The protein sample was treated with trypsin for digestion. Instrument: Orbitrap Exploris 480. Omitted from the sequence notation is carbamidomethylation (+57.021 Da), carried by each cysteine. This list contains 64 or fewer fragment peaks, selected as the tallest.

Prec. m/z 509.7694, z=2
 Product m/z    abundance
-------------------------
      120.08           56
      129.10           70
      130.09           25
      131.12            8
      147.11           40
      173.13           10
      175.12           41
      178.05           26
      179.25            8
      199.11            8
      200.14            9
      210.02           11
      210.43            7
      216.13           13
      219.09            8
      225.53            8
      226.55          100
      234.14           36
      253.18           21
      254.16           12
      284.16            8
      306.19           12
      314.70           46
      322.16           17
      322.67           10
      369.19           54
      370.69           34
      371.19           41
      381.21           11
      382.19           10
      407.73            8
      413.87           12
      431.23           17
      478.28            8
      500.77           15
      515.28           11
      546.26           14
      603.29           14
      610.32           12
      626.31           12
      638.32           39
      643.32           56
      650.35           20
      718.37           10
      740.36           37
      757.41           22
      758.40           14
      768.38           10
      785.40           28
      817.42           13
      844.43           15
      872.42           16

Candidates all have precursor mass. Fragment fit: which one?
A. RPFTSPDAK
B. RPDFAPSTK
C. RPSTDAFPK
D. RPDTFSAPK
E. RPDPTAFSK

Answer: E
b and y ions that find a matching peak: 3 for A, 5 for B, 3 for C, 5 for D and 9 for E.

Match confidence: confident
What each peak is: imm F = 120.08 | y1-H2O = 129.10 | y1-NH3 = 130.09 | y1 = 147.11 | y2-H2O = 216.13 | y2 = 234.14 | b2 = 254.16 | b3 = 369.19 | y3 = 381.21 | precursor-H2O++ = 500.77 | b6 = 638.32 | y6 = 650.35 | b7 = 785.40 | a8 = 844.43 | b8 = 872.42